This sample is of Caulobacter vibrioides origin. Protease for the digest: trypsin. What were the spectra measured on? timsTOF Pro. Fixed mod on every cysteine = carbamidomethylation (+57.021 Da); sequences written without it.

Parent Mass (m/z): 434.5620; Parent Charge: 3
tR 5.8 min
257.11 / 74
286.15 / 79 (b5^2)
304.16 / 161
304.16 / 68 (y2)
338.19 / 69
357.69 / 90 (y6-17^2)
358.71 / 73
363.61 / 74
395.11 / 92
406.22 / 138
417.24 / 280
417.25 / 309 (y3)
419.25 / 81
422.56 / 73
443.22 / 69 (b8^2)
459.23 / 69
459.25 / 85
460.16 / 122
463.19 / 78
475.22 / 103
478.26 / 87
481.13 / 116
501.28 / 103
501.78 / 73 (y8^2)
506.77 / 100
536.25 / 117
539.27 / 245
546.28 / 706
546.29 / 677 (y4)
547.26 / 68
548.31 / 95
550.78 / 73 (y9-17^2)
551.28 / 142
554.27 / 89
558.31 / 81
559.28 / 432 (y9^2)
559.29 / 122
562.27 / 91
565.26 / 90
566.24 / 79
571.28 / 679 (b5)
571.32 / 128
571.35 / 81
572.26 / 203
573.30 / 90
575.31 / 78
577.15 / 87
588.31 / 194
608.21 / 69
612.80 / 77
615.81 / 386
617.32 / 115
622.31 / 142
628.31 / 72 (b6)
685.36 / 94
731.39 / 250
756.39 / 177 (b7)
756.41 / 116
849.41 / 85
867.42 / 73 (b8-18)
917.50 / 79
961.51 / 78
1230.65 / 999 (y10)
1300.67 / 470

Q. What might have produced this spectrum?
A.
1. ALDRDGKEIER	99%

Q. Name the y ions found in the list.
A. y2, y3, y4, y8, y9 and y10.

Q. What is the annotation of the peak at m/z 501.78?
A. The peak at m/z 501.78 is assigned to y8^2, which represents the last 8 residues (RDGKEIER), charge 2+.

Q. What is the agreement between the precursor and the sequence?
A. The theoretical value, m/z 434.5651, yields a relative error of -7.2 ppm.

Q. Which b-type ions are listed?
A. b5, b6, b7 and b8.